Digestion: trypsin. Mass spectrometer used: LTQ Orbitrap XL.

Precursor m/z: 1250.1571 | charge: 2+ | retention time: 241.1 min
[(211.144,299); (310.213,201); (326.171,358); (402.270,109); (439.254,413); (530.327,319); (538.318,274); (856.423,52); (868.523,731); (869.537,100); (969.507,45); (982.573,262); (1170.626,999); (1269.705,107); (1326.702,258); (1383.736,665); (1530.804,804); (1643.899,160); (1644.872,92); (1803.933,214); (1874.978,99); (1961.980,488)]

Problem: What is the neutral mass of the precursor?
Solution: The m/z less the proton mass (1.00728), all multiplied by 2, is 2498.300 Da.

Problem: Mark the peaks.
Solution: 402.270: y4, 530.327: y5, 868.523: y8, 982.573: y9, 1170.626: y11, 1269.705: y12, 1326.702: y13, 1383.736: y14, 1530.804: y15, 1643.899: y16, 1803.933: y17, 1874.978: y18, 1961.980: y19, 326.171: b3, 439.254: b4, 538.318: b5, 856.423: b8, 969.507: b9, 211.144: internal-LP, 310.213: internal-PLV

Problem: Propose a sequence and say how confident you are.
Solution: DLPLVSAC(+57.02)IFGGVGMNPQIQAIAK, 99%